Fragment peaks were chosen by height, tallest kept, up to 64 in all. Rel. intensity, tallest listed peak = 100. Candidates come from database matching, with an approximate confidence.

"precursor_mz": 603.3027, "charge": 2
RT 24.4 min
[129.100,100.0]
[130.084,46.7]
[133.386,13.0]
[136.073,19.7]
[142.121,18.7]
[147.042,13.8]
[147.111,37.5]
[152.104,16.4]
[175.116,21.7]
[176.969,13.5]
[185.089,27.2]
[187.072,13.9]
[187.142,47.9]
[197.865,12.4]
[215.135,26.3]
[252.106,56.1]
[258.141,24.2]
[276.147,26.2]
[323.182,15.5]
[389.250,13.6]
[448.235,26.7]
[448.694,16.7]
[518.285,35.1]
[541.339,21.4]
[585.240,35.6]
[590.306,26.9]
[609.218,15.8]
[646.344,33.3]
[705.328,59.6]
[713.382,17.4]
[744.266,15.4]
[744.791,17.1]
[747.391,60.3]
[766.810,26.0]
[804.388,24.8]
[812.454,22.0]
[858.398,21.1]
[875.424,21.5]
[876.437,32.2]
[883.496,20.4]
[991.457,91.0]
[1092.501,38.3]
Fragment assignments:
m/z 175.12: y1 +R
m/z 389.25: y3 +TL
m/z 518.29: y4 +E
m/z 646.34: y5 +Q
m/z 747.39: y6 +T
m/z 876.44: y7 +E
m/z 991.46: y8 +D
m/z 1092.50: y9 +T
m/z 215.14: b2 +LT
m/z 187.14: a2
First choice: LTDETQETLR
Estimated probability: 0.50
Next best: ITDETQETLR (confidence 0.50)
I/L variants: identical fragment masses.

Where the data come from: Taxonomy: Arabidopsis thaliana. Digestion of the proteins employed trypsin. Fragment spectra were generated by HCD and measured on Orbitrap Exploris 480.